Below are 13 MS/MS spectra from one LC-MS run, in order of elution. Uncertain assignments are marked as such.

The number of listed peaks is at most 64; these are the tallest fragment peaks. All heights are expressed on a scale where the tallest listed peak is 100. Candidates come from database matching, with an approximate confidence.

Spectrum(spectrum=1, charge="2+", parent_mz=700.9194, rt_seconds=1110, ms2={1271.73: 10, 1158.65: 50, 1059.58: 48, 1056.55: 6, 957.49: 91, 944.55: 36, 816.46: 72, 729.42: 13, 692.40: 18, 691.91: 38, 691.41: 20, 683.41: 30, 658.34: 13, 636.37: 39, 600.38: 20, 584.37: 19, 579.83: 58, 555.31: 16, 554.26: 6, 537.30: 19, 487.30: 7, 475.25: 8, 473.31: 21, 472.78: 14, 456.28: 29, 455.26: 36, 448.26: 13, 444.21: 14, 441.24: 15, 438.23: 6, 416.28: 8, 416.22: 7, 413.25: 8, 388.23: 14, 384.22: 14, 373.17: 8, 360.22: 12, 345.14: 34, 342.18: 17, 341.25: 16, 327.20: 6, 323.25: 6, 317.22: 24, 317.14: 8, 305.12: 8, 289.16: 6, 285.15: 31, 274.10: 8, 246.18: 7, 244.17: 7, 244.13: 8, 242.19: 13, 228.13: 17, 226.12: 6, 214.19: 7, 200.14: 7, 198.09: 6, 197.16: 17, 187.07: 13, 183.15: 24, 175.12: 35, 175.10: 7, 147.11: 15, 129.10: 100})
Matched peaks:
175.12: y1
214.19: a2
242.19: b2
244.13: internal-DK
289.16: y2
323.25: b3-H2O
327.20: b6-H2O++
341.25: b3
388.23: y3
456.28: b4
472.78: y8++
487.30: y4
579.83: y10++
584.37: b5
600.38: y5
636.37: y11++
691.41: precursor-H2O++
691.91: precursor-NH3++
729.42: y6
816.46: y7
944.55: y8
1059.58: y9
1158.65: y10
1271.73: y11
Candidate sequences:
* KIVDKSEIVVNR picked at isotope +1, 99%
Mods: none | Theoretical neutral mass: 1398.8195 Da | Taxon: Psylliodes chrysocephalus | Observed mass: 1399.824 Da (M+1 peak)

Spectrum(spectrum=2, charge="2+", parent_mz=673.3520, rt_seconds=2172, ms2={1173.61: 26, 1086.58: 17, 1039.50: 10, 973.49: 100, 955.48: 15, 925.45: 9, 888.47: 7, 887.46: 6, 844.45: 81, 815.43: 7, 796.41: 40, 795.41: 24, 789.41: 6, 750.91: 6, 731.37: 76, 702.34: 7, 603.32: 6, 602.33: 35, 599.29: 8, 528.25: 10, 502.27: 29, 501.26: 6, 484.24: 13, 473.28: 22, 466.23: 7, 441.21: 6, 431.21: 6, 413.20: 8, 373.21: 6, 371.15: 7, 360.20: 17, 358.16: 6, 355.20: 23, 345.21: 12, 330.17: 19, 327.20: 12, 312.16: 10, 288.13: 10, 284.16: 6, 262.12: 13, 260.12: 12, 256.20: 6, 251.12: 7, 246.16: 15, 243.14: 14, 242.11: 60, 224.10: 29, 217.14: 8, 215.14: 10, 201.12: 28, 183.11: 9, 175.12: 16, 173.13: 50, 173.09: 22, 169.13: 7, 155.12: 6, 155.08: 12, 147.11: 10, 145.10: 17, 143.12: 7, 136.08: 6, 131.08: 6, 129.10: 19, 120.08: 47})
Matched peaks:
145.10: a2
155.08: b2-H2O
173.09: b2
173.13: internal-SI-CO
175.12: y1
183.11: internal-SI-H2O
201.12: internal-SI
215.14: internal-IE-CO
242.11: b3-H2O
243.14: internal-IE
246.16: y2
260.12: b3
312.16: internal-SIE-H2O
330.17: internal-SIE
345.21: a4
355.20: b4-H2O
360.20: y3
373.21: b4
431.21: internal-TSIE
473.28: y4
484.24: b5-H2O
602.33: y5
731.37: y6
844.45: y7
955.48: y8-H2O
973.49: y8
1086.58: y9
1173.61: y10
Candidate sequences:
* ATSIEIEQ(deam)LNAR, 99%
Mods: deamidation on Q8 | Theoretical neutral mass: 1344.6885 Da | Taxon: Psylliodes chrysocephalus | Observed mass: 1344.689 Da

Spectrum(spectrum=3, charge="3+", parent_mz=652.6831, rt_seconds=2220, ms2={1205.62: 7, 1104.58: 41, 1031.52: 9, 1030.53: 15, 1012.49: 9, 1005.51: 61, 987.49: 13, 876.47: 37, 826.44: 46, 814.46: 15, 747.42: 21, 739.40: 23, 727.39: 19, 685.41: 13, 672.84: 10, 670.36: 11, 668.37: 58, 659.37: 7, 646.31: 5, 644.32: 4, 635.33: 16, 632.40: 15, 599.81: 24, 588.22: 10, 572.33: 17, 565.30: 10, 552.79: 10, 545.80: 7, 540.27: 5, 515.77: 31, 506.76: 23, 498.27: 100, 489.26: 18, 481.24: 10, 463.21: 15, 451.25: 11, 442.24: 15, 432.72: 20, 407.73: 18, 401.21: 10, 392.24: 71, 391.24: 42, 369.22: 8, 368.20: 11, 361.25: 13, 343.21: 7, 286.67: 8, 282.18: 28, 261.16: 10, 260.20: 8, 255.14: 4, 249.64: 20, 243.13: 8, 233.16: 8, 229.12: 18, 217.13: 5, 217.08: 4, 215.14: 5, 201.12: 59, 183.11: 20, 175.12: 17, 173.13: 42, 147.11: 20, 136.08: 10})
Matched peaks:
175.12: y1
201.12: internal-EV-CO
215.14: internal-IE-CO
217.08: internal-ES
229.12: internal-EV
243.13: internal-IE
249.64: y4++
286.67: b5++
343.21: b6++
401.21: y3
407.73: b7++
442.24: b8-H2O++
451.25: b8++
481.24: y4-NH3
498.27: y4
506.76: b9-H2O++
515.77: b9++
565.30: b10++
572.33: b5
599.81: b11-H2O++
635.33: b12-H2O++
668.37: y6
672.84: b13++
685.41: b6
739.40: y7
814.46: b7
826.44: y8
1030.53: b9
Candidate sequences:
* HIHALIESEVSAGIPPER picked at isotope +1, 99%
Mods: none | Theoretical neutral mass: 1954.0272 Da | Taxon: Psylliodes chrysocephalus | Observed mass: 1955.027 Da (M+1 peak)

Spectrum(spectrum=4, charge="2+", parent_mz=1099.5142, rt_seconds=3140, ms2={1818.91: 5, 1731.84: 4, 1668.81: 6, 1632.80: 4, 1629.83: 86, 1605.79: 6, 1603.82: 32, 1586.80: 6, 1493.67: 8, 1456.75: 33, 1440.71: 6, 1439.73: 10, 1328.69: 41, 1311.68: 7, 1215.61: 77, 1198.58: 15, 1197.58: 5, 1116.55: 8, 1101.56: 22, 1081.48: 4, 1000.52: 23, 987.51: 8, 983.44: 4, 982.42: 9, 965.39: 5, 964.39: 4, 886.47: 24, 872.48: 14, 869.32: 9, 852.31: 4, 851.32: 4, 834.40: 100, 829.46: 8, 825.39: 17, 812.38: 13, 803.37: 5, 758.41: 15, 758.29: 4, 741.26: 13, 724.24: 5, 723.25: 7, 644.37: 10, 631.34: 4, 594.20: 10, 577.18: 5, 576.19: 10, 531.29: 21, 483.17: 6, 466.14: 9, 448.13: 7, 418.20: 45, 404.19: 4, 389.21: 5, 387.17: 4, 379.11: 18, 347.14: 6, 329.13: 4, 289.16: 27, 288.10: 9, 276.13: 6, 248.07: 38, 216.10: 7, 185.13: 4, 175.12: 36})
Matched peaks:
175.12: y1
216.10: internal-SQ
248.07: b2
276.13: internal-QF
289.16: y2
329.13: internal-MSQ-H2O
347.14: internal-MSQ
379.11: b3
389.21: internal-FQI
404.19: internal-QFQ
418.20: y3
448.13: b4-H2O
466.14: b4
531.29: y4
576.19: b5-H2O
594.20: b5
644.37: y5
723.25: b6-H2O
724.24: b6-NH3
741.26: b6
758.41: y6
829.46: y7
851.32: b7-H2O
852.31: b7-NH3
886.47: y8
964.39: b8-H2O
965.39: b8-NH3
982.42: b8
1000.52: y9
1101.56: y10
1198.58: y11-NH3
1215.61: y11
1328.69: y12
1439.73: y13-NH3
1456.75: y13
1586.80: y14-NH3
1603.82: y14
1818.91: y16
Candidate sequences:
* SC(cam)MSQFQINTNGANLIENR picked at isotope +1, 99%
Mods: carbamidomethylation on C2 | Theoretical neutral mass: 2196.0052 Da | Taxon: Psylliodes chrysocephalus | Observed mass: 2197.014 Da (M+1 peak)

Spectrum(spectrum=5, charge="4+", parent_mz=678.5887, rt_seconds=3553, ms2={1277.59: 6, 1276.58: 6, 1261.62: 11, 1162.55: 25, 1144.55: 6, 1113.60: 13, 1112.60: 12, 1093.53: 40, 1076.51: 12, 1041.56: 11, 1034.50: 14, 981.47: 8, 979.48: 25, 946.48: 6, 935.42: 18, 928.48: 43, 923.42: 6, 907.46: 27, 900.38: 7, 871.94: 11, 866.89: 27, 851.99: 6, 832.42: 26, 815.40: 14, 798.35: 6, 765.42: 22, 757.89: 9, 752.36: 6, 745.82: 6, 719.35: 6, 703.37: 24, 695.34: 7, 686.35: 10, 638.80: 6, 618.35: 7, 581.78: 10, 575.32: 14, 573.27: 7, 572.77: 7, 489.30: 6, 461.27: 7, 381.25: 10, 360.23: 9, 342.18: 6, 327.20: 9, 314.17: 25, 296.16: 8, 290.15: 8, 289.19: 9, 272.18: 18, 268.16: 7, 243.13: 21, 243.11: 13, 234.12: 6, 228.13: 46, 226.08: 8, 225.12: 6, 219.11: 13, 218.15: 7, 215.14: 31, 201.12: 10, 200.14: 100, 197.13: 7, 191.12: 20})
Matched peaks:
200.14: a2
201.12: y2-NH3
218.15: y2
228.13: b2
243.11: internal-QN
289.19: y3
327.20: b3
342.18: internal-VQN
360.23: y4
461.27: y5
572.77: b10-H2O++
573.27: b10-NH3++
575.32: y6
581.78: b10++
686.35: y7-NH3
695.34: b12++
703.37: y7
752.36: b13++
832.42: y8
928.48: b8-H2O
946.48: b8
979.48: y9
1076.51: y10-NH3
1093.53: y10
1144.55: b10-H2O
1162.55: b10
1261.62: b11
Candidate sequences:
* NIVTSHFFSEVQNINFEQNTAAAK picked at isotope +2, 99%
Mods: none | Theoretical neutral mass: 2708.3194 Da | Taxon: Psylliodes chrysocephalus | Observed mass: 2710.326 Da (M+2 peak)

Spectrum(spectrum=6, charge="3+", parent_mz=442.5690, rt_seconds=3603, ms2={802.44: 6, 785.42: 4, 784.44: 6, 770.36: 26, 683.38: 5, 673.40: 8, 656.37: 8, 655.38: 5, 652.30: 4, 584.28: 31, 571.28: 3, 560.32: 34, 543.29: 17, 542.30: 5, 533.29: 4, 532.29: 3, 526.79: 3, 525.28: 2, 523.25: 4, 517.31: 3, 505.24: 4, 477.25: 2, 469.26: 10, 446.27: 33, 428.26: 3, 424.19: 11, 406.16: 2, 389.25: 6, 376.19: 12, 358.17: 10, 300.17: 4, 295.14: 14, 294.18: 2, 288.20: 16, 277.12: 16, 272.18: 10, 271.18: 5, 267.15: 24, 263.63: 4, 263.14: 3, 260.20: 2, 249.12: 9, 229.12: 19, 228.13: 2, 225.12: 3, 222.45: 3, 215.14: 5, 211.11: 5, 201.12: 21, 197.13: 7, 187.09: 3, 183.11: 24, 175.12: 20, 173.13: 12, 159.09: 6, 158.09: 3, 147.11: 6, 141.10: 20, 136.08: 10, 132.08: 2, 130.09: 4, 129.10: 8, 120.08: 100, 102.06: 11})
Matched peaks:
102.06: a1
120.08: F immonium
158.09: y1-NH3
175.12: y1
197.13: internal-TL-H2O
201.12: a2
211.11: b2-H2O
215.14: internal-TL
228.13: internal-LN
229.12: b2
249.12: internal-FE-CO
267.15: internal-FF-CO
271.18: y2-NH3
277.12: internal-FE
288.20: y2
295.14: internal-FF
358.17: b3-H2O
376.19: b3
389.25: y3
424.19: internal-FFE
428.26: y4-H2O
446.27: y4
505.24: b4-H2O
523.25: b4
542.30: y5-H2O
543.29: y5-NH3
560.32: y5
652.30: b5
655.38: y6-H2O
656.37: y6-NH3
673.40: y6
784.44: y7-H2O
785.42: y7-NH3
802.44: y7
Candidate sequences:
* EVFFELNGTLR picked at isotope +1, 99%
Mods: none | Theoretical neutral mass: 1323.6823 Da | Taxon: Psylliodes chrysocephalus | Observed mass: 1324.685 Da (M+1 peak)

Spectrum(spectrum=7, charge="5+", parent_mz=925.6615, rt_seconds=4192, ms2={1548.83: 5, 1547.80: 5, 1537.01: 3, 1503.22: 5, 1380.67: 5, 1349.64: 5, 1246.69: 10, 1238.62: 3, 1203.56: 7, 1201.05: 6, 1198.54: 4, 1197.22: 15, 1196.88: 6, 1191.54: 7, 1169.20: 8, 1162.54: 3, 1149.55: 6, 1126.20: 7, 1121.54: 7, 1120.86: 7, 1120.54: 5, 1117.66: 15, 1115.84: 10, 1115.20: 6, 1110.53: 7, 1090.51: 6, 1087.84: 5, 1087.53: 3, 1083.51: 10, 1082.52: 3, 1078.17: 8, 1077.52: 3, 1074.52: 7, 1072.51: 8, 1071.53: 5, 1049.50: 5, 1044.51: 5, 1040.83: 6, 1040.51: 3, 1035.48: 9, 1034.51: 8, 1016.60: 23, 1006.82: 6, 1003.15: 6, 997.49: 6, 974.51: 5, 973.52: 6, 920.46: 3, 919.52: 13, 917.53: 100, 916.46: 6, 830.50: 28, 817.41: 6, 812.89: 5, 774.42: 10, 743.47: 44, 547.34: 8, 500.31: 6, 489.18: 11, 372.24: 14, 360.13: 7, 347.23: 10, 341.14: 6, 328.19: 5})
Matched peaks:
347.23: y3
360.13: b3
372.24: y7++
489.18: b4
547.34: y5
743.47: y7
830.50: y8
917.53: y9
1016.60: y10
1040.51: b26+++
1083.51: b27+++
1117.66: y11
1126.20: b28+++
1169.20: b29+++
1246.69: y12
1503.22: b25++
Candidate sequences:
* NMNESIDFLNNEVDKYHDVRPIIFTNEQETVSSPVTVSIK picked at isotope +2, 80%
* NMNESIDFLNNEVDKYHDVRPIIFTN(deam)EQETVSSPVTVSIK picked at isotope +1, 5%
A deamidated peptide is hard to tell from a heavier isotope of the unmodified one.
Taxon: Psylliodes chrysocephalus | Observed mass: 4623.271 Da (M+2 peak)

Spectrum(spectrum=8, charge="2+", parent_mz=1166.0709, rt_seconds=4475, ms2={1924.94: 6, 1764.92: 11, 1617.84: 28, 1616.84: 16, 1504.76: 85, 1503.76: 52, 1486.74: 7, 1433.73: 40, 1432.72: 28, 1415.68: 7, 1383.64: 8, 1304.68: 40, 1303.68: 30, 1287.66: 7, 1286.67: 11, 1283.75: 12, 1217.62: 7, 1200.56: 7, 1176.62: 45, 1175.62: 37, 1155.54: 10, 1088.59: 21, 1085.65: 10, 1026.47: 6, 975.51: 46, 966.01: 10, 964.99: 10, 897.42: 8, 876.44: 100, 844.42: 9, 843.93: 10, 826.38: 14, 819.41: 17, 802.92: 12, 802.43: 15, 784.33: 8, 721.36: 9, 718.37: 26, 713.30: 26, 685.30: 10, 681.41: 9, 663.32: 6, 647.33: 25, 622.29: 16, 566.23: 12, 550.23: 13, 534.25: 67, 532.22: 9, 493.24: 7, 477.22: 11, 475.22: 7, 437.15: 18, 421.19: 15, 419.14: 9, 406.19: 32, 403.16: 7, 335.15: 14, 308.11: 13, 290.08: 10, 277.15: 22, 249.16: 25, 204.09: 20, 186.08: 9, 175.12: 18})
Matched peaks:
175.12: y1
249.16: a2
277.15: b2
290.08: internal-EC(cam)
308.11: internal-C(cam)F
335.15: y2
403.16: internal-IEC(cam)
419.14: internal-EC(cam)F-H2O
421.19: internal-C(cam)FI
437.15: internal-EC(cam)F
477.22: y4
534.25: y5
566.23: b4
647.33: y6
685.30: a5
713.30: b5
718.37: y7
819.41: y8
826.38: b6
876.44: y9
897.42: b7
975.51: y10
1026.47: b8
1088.59: y11
1175.62: y12
1176.62: y12 13C
1303.68: y13
1304.68: y13 13C
1415.68: y14-NH3
1432.72: y14
1433.73: y14 13C
1486.74: y15-NH3
1503.76: y15
1504.76: y15 13C
1616.84: y16
1617.84: y16 13C
Candidate sequences:
* YIEC(cam)FIAEQSLVGTAIGAAC(cam)R picked at isotope +2, 99%
Mods: carbamidomethylation on C4 and carbamidomethylation on C20 | Theoretical neutral mass: 2328.1242 Da | Taxon: Psylliodes chrysocephalus | Observed mass: 2330.127 Da (M+2 peak)

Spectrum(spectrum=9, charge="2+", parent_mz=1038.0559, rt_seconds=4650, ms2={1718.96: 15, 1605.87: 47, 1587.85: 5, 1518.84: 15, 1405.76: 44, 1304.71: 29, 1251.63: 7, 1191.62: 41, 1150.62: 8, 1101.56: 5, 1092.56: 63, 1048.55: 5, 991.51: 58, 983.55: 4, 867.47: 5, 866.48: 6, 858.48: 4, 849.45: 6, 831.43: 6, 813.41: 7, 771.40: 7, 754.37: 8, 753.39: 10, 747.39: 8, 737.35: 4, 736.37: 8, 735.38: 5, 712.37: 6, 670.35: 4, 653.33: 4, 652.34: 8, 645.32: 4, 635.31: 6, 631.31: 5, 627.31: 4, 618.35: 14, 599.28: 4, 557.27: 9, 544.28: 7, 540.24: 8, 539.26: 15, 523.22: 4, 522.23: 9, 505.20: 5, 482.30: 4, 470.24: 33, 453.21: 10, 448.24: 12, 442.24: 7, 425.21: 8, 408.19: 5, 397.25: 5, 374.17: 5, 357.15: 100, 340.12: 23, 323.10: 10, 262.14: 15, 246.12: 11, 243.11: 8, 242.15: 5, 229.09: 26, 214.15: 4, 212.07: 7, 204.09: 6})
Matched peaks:
212.07: b2-NH3
214.15: internal-QI-CO
229.09: b2
242.15: internal-QI
243.11: internal-NQ
262.14: y2
340.12: b3-NH3
357.15: b3
374.17: internal-PFE
442.24: a4
448.24: y4
453.21: b4-NH3
470.24: b4
539.26: b5-H2O
540.24: b5-NH3
544.28: internal-PFEGL
557.27: b5
618.35: y6
631.31: internal-PFEGLS
652.34: b6-H2O
653.33: b6-NH3
670.35: b6
747.39: y7
753.39: b7-H2O
754.37: b7-NH3
771.40: b7
866.48: b8-H2O
983.55: b9
991.51: y9
1092.56: y10
1191.62: y11
1304.71: y12
1405.76: y13
1518.84: y14
1587.85: y15-H2O
1605.87: y15
1718.96: y16
Candidate sequences:
* NNQISLTLVTPFEGLSVKD, 99%
Mods: none | Theoretical neutral mass: 2074.0946 Da | Taxon: Psylliodes chrysocephalus | Observed mass: 2074.097 Da | Specificity: one end was not made by the enzyme

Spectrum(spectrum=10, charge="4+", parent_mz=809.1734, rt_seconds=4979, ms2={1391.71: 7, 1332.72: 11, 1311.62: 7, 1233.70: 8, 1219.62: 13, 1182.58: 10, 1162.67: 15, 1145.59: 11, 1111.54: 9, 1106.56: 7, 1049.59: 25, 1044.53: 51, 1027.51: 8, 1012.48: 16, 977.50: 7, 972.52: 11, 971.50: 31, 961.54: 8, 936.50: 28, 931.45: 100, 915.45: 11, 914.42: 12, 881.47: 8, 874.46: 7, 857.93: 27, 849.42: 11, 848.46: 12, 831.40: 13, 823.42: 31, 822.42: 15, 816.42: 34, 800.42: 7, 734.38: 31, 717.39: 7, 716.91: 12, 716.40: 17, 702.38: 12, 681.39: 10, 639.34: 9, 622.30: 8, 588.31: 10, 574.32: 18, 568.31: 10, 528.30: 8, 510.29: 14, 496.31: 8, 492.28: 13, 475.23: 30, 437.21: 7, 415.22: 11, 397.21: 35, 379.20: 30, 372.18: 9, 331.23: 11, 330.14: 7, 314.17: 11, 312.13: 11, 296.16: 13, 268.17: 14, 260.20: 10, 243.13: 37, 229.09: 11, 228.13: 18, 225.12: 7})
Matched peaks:
225.12: b2-H2O
228.13: internal-IN
229.09: internal-NN
243.13: b2
260.20: y2
296.16: b3-H2O
312.13: internal-NNT-H2O
314.17: b3
330.14: internal-NNT
331.23: y3
372.18: internal-LEE
397.21: b4-H2O
415.22: b4
510.29: b5-H2O
528.30: b5
574.32: y5
639.34: b6-H2O
702.38: y6
800.42: y14++
816.42: y7
881.47: b8-H2O
914.42: y8-NH3
931.45: y8
1027.51: y9-NH3
1044.53: y9
1145.59: y10
1391.71: b12
Candidate sequences:
* ELATLEELLQNHLELINNTLDNQNEALK picked at isotope +1, 80%
* ELATLEELLQN(deam)HLELINNTLDNQNEALK, 10%
A deamidated peptide is hard to tell from a heavier isotope of the unmodified one.
Taxon: Psylliodes chrysocephalus | Observed mass: 3232.664 Da (M+1 peak)

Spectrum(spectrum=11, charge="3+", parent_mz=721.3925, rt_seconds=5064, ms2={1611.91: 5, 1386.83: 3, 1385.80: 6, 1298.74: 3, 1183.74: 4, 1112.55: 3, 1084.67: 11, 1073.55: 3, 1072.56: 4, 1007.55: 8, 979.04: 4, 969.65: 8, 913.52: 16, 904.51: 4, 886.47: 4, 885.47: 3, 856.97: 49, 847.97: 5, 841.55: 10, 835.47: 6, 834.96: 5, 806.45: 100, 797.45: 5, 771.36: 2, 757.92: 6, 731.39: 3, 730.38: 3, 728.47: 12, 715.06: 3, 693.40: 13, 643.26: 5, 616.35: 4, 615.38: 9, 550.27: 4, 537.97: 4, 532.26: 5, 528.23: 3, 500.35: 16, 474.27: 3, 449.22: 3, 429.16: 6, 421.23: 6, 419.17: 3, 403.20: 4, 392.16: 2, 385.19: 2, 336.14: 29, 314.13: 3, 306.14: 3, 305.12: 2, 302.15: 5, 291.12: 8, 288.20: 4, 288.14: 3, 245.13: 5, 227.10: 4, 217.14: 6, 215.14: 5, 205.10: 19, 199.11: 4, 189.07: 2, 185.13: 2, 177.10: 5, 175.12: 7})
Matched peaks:
175.12: y1
177.10: a2
189.07: internal-GM
199.11: internal-TP
205.10: b2
215.14: internal-LT
217.14: internal-ML-CO
227.10: internal-PE
245.13: internal-ML
288.20: y2
302.15: internal-GML
314.13: internal-PES
336.14: b3
403.20: internal-GMLT
421.23: a4
429.16: internal-PESD
449.22: b4
500.35: y4
528.23: internal-PESDV
532.26: b5-H2O
550.27: b5
615.38: y5
643.26: internal-PESDVD
693.40: y12++
715.06: precursor-H2O+++
728.47: y6
757.92: y13++
797.45: y14-H2O++
806.45: y14++
841.55: y7
847.97: y15-H2O++
856.97: y15++
904.51: y16-H2O++
913.52: y16++
969.65: y8
979.04: y17++
1007.55: y18++
1084.67: y9
1183.74: y10
1385.80: y12
Candidate sequences:
* FGMLTPESDVDKLLDLVIR picked at isotope +1, 99%
Mods: none | Theoretical neutral mass: 2160.1500 Da | Taxon: Psylliodes chrysocephalus | Observed mass: 2161.156 Da (M+1 peak)

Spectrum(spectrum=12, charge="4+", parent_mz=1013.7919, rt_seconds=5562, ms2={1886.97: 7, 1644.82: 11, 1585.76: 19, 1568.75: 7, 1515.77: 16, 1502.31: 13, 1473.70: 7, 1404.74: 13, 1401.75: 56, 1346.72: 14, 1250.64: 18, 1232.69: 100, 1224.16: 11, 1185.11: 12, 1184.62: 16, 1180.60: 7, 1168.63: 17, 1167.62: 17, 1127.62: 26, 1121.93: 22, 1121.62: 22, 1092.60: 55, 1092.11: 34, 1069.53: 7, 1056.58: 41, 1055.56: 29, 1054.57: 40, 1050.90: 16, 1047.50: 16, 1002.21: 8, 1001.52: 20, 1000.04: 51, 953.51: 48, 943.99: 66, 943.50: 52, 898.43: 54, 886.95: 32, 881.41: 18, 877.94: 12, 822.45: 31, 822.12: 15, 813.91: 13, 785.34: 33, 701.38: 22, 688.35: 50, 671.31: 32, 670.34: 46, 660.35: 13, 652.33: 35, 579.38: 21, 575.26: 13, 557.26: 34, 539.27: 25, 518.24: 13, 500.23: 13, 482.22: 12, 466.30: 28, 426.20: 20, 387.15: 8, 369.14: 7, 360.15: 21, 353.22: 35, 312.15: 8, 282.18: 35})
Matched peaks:
282.18: internal-PLA
312.15: internal-PVD
353.22: internal-PLAA
360.15: internal-PDF
387.15: b4-H2O
426.20: internal-PVDN
466.30: internal-PLAAL
500.23: b5-H2O
518.24: b5
557.26: b6-H2O
575.26: b6
579.38: internal-PLAALI
670.34: b7-H2O
688.35: b7
701.38: y11++
813.91: y13-NH3++
822.12: y21+++
822.45: y21+++ 13C
877.94: y14-H2O++
886.95: y14++
943.50: y15++
943.99: y15++ 13C
953.51: y7
1000.04: y16++
1047.50: b10
1054.57: y8
1056.58: y17++
1092.11: y18++
1127.62: y19++
1167.62: y9
1168.63: y9 13C
1224.16: y21-NH3++
1232.69: y21++
1401.75: y11
1515.77: y12
1568.75: b15-NH3
1585.76: b15
Candidate sequences:
* ESSTLGLPDFPVDNLPLAALILEQNPHLTPYEIIYR picked at isotope +3, 80%
* ESSTLGLPDFPVDN(deam)LPLAALILEQNPHLTPYEIIYR picked at isotope +2, 10%
A deamidated peptide is hard to tell from a heavier isotope of the unmodified one.
Taxon: Psylliodes chrysocephalus | Observed mass: 4051.138 Da (M+3 peak)

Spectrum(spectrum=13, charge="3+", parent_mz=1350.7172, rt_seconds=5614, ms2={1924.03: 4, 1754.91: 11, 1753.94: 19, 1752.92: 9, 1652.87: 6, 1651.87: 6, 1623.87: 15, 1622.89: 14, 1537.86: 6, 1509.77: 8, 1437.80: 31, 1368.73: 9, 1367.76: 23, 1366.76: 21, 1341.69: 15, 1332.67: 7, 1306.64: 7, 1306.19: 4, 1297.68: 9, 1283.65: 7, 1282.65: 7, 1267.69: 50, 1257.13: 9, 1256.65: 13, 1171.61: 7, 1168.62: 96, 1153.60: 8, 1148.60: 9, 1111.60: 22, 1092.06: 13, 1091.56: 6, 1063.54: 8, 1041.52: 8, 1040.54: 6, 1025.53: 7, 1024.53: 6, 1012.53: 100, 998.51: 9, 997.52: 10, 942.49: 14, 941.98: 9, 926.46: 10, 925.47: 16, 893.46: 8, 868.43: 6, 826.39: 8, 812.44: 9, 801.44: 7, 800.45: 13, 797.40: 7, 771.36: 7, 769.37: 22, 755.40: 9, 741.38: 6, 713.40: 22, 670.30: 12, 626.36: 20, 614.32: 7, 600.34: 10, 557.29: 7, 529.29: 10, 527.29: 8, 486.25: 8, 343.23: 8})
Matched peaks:
343.23: y3
527.29: b5
529.29: y5
600.34: y6
626.36: b6
713.40: b7
755.40: b14++
800.45: y8
941.98: b17++
942.49: b17++ 13C
998.51: b18++
1012.53: y10
1040.54: b10
1091.56: b20++
1092.06: b20++ 13C
1111.60: y11
1153.60: b11
1168.62: y12
1267.69: y13
1282.65: b12
1283.65: b12 13C
1332.67: b25-NH3++
1366.76: y14
1367.76: y14 13C
1437.80: y15
1509.77: b14
1622.89: b15
1651.87: y17
1652.87: y17 13C
1752.92: y18
1753.94: b16
Candidate sequences:
* VKGNQVSPTELENLIMEIEGITDVAVVGVPDSLAGEVPK picked at isotope +3, 95%
Mods: none | Theoretical neutral mass: 4046.1133 Da | Taxon: Psylliodes chrysocephalus | Observed mass: 4049.130 Da (M+3 peak)

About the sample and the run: Origin (species): Psylliodes chrysocephalus. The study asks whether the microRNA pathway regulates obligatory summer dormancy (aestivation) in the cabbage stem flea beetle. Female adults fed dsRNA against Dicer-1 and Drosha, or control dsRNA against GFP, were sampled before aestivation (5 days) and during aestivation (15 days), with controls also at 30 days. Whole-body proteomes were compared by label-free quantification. Conditions of this sample: material: whole body, adult females (pool of 4). Digestion of the proteins employed trypsin. Instrument: Q Exactive (fragmentation by HCD).